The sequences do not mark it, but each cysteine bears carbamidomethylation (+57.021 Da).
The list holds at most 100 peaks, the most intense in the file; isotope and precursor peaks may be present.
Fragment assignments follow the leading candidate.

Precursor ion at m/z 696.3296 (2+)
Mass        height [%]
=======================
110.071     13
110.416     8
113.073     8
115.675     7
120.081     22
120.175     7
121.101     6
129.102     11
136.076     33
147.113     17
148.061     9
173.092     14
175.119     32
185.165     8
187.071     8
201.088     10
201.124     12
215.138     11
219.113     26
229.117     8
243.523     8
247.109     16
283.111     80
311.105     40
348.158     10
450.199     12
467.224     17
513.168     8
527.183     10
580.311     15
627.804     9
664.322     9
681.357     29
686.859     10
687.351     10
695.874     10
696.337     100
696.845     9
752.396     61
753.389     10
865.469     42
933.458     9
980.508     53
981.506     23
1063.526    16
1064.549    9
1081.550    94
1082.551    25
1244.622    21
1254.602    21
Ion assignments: 175.12 = y1 +R | 467.22 = y3 +YE | 580.31 = y4 +I | 681.36 = y5 +T | 752.40 = y6 +A | 865.47 = y7 +L | 980.51 = y8 +D | 1081.55 = y9 +T | 1244.62 = y10 +Y | 311.11 = b2 +M(ox)Y | 527.18 = b4 +TD | 450.20 = y3-NH3 | 664.32 = y5-NH3 | 1063.53 = y9-H2O | 247.11 = b2-CH4SO | 348.16 = b3-CH4SO | 283.11 = a2 | 173.09 = int AT | 201.12 = int DL-CO | 215.14 = int TI | 229.12 = int DL | 136.08 = imm. Y | 981.51 = y8 M+1 | 1082.55 = y9 M+1
Best match: M(ox)YTDLATIYER
How sure: high
Molecular formula: C61H94N14O21S
Error: +0.6 ppm
Cleavages seen: 9 of 10
Neutral mass: 1390.645 Da
Cleavage: one end was not made by the enzyme
Order not fixed by the main ion series: Y9-E10

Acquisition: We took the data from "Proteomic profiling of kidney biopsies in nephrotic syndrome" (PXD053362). This sample is of Homo sapiens origin. The sample: material: laser-microdissected kidney biopsy tissue (FFPE); clinical group: idiopathic nephrotic syndrome. Proteolytic enzyme: trypsin. Tandem mass spectra were obtained on Orbitrap Exploris 480 by means of HCD fragmentation.